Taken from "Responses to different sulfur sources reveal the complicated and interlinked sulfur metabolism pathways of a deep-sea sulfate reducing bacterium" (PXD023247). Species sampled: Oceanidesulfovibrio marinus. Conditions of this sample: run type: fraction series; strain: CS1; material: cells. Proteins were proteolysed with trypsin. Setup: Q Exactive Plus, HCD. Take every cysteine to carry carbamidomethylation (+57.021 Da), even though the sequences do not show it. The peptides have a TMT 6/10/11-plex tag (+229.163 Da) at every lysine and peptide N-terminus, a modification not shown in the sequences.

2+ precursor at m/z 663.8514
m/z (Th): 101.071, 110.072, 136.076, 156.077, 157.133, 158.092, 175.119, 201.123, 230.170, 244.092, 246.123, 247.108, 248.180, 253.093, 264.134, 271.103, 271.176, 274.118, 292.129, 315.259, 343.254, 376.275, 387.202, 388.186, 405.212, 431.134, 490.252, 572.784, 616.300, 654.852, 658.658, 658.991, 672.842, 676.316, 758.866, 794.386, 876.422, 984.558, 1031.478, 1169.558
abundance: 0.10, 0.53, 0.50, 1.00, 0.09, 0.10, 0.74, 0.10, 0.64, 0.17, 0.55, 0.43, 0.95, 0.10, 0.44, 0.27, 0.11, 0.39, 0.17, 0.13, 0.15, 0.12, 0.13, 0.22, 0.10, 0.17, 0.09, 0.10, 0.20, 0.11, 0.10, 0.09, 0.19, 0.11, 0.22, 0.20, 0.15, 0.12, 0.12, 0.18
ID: MEGELSYLR (99%)
Elemental formula: C55[13C]4H96N13[15N]O18S
Precursor error: +2.3 ppm
Backbone bonds with an ion: 4 of 8
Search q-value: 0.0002
Labelled peaks:
- 136.076: immonium Y
- 158.092: y1-17
- 175.119: y1
- 230.170: tag ion
- 271.176: y2-17
- 490.252: b2
- 654.852: parent-18^2
- 676.316: b4
- 876.422: b6